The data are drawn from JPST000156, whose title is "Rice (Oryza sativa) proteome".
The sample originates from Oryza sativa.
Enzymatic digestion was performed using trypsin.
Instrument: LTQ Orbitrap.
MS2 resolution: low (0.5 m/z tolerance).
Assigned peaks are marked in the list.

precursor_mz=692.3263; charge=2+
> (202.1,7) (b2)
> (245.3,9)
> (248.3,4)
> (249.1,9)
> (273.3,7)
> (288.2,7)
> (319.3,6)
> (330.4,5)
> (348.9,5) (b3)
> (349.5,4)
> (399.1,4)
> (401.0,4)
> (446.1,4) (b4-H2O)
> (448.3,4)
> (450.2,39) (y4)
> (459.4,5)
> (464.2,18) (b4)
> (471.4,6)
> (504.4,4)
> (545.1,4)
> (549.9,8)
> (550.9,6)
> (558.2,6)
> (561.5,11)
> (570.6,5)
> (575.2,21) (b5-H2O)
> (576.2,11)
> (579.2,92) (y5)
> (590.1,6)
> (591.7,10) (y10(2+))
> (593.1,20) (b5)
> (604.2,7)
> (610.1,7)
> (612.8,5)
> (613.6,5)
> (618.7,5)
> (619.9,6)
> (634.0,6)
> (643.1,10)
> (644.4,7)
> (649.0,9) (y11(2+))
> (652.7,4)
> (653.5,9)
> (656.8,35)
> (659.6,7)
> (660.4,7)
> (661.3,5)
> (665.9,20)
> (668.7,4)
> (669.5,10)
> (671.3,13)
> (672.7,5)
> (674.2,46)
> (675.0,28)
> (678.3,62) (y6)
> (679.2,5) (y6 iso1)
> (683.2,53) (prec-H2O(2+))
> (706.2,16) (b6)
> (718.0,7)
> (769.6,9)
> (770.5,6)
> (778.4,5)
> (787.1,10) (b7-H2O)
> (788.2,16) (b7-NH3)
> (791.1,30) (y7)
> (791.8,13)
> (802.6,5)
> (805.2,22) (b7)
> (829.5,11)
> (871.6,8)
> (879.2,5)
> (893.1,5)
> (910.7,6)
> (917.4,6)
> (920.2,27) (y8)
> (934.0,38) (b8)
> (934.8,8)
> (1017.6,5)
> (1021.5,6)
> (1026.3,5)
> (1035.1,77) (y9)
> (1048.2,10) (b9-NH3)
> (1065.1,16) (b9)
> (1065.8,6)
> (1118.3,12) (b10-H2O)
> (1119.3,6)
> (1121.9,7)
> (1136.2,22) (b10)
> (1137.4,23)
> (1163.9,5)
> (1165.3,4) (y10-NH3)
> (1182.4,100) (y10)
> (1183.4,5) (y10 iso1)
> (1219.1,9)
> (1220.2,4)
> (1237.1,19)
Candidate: SNFDELVEMATK
P(correct): 99%
Lower-ranked matches: none close
Theoretical neutral mass: 1382.6388 Da | Precursor mass error: -0.5 ppm | Share of listed intensity explained: 57% | Backbone bonds with an ion: 10 of 11 | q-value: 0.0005 | Measured neutral mass: 1382.638 Da